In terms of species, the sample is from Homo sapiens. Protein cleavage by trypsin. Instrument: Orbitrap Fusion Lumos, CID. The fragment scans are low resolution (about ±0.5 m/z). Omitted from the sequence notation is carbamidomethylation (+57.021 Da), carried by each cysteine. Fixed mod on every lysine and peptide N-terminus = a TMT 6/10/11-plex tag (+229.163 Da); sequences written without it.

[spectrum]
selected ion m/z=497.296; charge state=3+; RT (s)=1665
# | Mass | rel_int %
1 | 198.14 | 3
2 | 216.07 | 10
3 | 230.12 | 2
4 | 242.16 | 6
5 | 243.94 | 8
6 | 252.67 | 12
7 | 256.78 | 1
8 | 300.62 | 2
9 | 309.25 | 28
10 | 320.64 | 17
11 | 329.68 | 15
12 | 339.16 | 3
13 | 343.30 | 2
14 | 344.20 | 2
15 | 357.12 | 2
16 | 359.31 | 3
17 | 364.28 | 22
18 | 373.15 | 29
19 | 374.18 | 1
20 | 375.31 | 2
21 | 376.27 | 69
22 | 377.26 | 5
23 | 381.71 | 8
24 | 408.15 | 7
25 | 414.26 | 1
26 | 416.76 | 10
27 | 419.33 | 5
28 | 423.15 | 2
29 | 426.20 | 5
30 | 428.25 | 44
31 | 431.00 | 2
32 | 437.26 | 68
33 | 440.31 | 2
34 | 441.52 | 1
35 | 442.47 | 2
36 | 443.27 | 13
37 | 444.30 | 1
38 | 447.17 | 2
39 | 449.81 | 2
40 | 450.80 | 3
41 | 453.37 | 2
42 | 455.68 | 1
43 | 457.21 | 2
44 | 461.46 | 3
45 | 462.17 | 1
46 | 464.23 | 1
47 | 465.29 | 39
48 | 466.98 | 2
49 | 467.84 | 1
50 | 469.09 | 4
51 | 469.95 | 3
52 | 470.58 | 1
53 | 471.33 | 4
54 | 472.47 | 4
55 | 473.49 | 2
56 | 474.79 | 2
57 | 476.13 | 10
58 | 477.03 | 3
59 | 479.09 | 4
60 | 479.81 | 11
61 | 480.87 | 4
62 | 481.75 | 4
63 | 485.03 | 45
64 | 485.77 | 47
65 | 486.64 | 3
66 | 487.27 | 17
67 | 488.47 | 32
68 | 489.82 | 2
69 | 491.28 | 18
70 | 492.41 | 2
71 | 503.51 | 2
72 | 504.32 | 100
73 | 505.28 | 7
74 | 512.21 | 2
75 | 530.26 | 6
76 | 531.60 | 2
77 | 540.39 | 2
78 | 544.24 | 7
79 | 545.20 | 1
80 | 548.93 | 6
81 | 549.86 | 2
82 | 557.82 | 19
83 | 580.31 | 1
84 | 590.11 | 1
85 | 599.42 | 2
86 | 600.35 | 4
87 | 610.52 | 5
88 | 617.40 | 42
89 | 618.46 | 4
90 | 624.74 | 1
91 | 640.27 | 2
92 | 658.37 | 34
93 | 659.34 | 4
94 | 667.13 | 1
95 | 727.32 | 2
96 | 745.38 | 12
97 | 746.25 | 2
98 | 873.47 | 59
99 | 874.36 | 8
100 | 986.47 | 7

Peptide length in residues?
9 residues.

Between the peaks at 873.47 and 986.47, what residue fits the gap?
Subtraction gives 113.00, which matches the residue mass of leucine or isoleucine (L/I) (113.08).

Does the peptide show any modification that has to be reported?
None.

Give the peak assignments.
{"y2": 504.32, "y1": 376.27, "b6++": 437.26, "b6": 873.47, "b7-H2O++": 485.03, "b6-H2O++": 428.25, "y3": 617.40, "b4": 658.37, "b5++ or y4++": 373.15, "y3++": 309.25, "b5-H2O++ or y4-H2O++": 364.28, "b8++": 557.82, "precursor-H2O+++": 491.28, "y2-NH3": 487.27, "b4-H2O++": 320.64, "b4++": 329.68, "b2": 443.27, "b5 or y4": 745.38, "y2++": 252.67, "y5++": 416.76, "b6 M+1": 874.36, "y2 M+1": 505.28, "b7": 986.47, "b3": 530.26, "b2-NH3": 426.20, "y1 M+1": 377.26, "b4 M+1": 659.34, "y3-NH3": 600.35, "y3 M+1": 618.46, "b1": 344.20, "b2 M+1": 444.30}

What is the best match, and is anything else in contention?
NVSQSQLQK (99%)

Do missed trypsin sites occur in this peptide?
Zero missed sites.

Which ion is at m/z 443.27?
You are looking at b2 at m/z 443.27, which corresponds to the first 2 residues (NV), charge 1+.

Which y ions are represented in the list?
y1, y2, y3 and y5.